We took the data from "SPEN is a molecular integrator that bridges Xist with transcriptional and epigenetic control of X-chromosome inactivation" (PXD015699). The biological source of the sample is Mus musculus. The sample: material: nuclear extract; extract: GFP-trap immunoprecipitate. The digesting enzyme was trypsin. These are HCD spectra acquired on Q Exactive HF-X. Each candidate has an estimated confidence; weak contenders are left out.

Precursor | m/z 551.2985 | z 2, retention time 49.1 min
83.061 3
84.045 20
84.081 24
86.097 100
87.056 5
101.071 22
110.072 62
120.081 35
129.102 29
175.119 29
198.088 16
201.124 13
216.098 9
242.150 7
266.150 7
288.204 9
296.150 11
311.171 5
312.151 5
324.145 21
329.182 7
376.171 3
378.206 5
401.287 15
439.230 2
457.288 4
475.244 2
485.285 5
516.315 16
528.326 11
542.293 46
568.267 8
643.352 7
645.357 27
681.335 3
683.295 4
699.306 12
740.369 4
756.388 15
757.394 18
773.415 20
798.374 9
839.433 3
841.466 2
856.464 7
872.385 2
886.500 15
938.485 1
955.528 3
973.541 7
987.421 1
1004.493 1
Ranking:
#1 QSLQEDLLR (secure, 99%)
PTMs: none | Formula: C46H80N14O17 | Theoretical neutral mass: 1100.5826 Da | Error: -0.1 ppm | Protein match: DNA mismatch repair protein Msh2 (Msh2, P43247) | Protein positions: 374-382 | Stretches of unproven order: none
Marked peaks:
| m/z | ion |
|---|---|
| 175.119 | y1 |
| 288.204 | y2 |
| 401.287 | y3 |
| 516.315 | y4 |
| 645.357 | y5 |
| 773.415 | y6 |
| 886.500 | y7 |
| 973.541 | y8 |
| 216.098 | b2 |
| 329.182 | b3 |
| 756.388 | y6-NH3 |
| 378.206 | y6-H2O^2+ |
| 955.528 | y8-H2O |
| 198.088 | b2-H2O |
| 311.171 | b3-H2O |
| 439.230 | b4-H2O |
| 683.295 | b6-H2O |
| 101.071 | a1 |
| 542.293 | precursor-H2O^2+ |
| 201.124 | internal-SL |
| 242.150 | internal-LQ |
| 84.045 | E-H2O immonium |
| 86.097 | L/I immonium |
Probably co-isolated: HWPFMVVNDAGRPK (3+, m/z 551.95): b2 324.145, y4 457.288, y5 528.326, b4 568.267, y6 643.352, b5 699.306, y7 757.394, b6 798.374, y8 856.464